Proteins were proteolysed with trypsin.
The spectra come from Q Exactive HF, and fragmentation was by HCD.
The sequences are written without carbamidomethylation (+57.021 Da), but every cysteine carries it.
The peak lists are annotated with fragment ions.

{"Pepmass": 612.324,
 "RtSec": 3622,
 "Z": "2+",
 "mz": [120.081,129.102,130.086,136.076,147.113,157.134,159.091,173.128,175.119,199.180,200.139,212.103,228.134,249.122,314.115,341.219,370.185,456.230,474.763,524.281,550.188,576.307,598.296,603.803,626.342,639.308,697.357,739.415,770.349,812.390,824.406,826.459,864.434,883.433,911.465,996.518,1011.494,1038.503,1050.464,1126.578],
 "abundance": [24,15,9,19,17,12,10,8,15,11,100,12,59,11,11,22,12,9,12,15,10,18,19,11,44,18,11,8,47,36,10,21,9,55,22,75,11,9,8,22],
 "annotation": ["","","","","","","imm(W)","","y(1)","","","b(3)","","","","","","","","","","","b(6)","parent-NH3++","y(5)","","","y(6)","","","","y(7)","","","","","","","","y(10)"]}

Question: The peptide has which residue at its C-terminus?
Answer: Arginine (R)

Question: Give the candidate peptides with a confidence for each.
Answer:
1. PGGWSLPWAPR 90%

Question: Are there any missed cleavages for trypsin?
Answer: Count: 0.